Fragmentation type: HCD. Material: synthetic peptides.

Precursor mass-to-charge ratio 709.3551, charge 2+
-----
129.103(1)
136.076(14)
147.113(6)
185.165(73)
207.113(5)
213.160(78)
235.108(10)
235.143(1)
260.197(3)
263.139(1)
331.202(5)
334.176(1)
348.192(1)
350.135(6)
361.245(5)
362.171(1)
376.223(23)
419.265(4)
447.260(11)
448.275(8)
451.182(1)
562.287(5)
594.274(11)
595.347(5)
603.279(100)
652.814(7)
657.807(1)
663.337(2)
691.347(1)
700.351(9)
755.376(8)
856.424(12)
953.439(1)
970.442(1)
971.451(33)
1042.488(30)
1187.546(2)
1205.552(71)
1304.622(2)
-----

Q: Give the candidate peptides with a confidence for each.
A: LVYADTC[+57.0215]FSTIK (99%)

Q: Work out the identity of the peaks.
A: y1-H2O (129.103), immonium Y (136.076), y1 (147.113), a2 (185.165), internal YA-CO (207.113), b2 (213.160), internal YA (235.108), internal VY-CO (235.143), y2 (260.197), internal VY (263.139), internal VYA (334.176), internal YAD (350.135), y3 (361.245), b3 (376.223), a4 (419.265), b4 (447.260), y4 (448.275), internal YADT (451.182), b5 (562.287), y10-H2O^2+ (594.274), y5 (595.347), y10^2+ (603.279), y11^2+ (652.814), b6 (663.337), p-H2O^2+ (700.351), y6 (755.376), y7 (856.424), y8-H2O (953.439), b8 (970.442), y8 (971.451), y9 (1042.488), y10-H2O (1187.546), y10 (1205.552), y11 (1304.622)

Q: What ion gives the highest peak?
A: The identity of the m/z 603.279 peak is y10^2+: the last 10 residues (YADTCFSTIK), charge 2+.

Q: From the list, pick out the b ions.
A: b2, b3, b4, b5, b6 and b8.

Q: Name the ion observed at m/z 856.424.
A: The ion observed at m/z 856.424 is y7. It represents the last 7 residues (TCFSTIK), charge 1+.

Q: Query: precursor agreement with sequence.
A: Theory gives m/z 709.3552; the error is then -0.2 ppm.